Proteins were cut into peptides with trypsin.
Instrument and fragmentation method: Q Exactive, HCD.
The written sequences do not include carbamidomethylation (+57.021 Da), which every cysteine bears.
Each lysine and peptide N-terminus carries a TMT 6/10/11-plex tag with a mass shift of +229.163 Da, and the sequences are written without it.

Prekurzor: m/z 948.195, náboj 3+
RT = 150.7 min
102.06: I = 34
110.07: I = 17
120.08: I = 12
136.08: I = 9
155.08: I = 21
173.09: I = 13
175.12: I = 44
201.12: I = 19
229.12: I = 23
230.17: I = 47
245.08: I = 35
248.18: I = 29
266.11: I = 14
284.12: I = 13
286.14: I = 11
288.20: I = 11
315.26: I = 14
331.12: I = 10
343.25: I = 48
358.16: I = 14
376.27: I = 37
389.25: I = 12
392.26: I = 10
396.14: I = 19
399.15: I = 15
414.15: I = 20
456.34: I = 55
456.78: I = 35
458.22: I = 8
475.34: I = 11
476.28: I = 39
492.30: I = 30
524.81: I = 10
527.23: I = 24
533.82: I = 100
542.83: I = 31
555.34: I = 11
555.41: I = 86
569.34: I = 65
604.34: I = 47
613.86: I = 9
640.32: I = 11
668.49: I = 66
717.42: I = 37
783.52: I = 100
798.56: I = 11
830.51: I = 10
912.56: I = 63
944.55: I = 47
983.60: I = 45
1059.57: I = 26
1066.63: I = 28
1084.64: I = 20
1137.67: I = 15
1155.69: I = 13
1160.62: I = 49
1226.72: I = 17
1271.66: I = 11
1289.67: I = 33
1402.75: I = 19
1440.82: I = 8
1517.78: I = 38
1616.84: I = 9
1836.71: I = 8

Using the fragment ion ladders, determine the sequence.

A neutral mass of 2841.563 Da follows from the precursor at m/z 948.195 with charge 3+.

The y ladder begins at 19.018 (water plus a proton) and is read from the C-terminus:
y1 175.12: +156.10 = R
y2 288.20: +113.08 = L/I
y3 389.25: +101.05 = T
y4 476.28: +87.03 = S
y5 604.34: +128.06 = Q
y6 717.42: +113.08 = L/I
y7 830.51: +113.09 = L/I
y8 944.55: +114.04 = N
y9 1059.57: +115.02 = D
y10 1160.62: +101.05 = T
y11 1289.67: +129.05 = E
y12 1402.75: +113.08 = L/I
y13 1517.78: +115.03 = D
y14 1616.84: +99.06 = V
Last y ion to MH+: 1225.73 = an unread stretch

b ions: N-terminus first, starting mass one proton (1.007):
b1 343.25: +342.24 = L/I with the terminal +229.16
b2 456.34: +113.09 = L/I
b3 555.41: +99.07 = V
b4 668.49: +113.08 = L/I
b5 783.52: +115.03 = D
b6 912.56: +129.04 = E
b7 983.60: +71.04 = A
b8 1084.64: +101.04 = T
b9 1155.69: +71.05 = A
b10 1226.72: +71.03 = A
b12 1440.82: +214.10 = a gap that may be D + V (this step gives no order)

The matched peptide reads ILVLDEATAAVDLETDNLIQSTIR and has a calculated mass of 2841.554 Da. These steps cannot tell L from I.

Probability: 0.99
Peak identities: y1+ at 175.12; y2+ at 288.20; y3+ at 389.25; y4+ at 476.28; y5+ at 604.34; y6+ at 717.42; y7+ at 830.51; y8+ at 944.55; y9+ at 1059.57; y10+ at 1160.62; y11+ at 1289.67; y12+ at 1402.75; y13+ at 1517.78; y14+ at 1616.84; b1+ at 343.25; b2+ at 456.34; b3+ at 555.41; b4+ at 668.49; b5+ at 783.52; b6+ at 912.56; b7+ at 983.60; b8+ at 1084.64; b9+ at 1155.69; b10+ at 1226.72; b12+ at 1440.82; y11-H2O+ at 1271.66; b8-H2O+ at 1066.63; b9-H2O+ at 1137.67; a1+ at 315.26; internal AT-H2O at 155.08; internal AT at 173.09; internal LD-CO at 201.12; internal LD at 229.12; internal DE at 245.08; internal AVD at 286.14; internal TDN at 331.12; internal LDE at 358.16; imm(E) at 102.06; intact tag at 230.17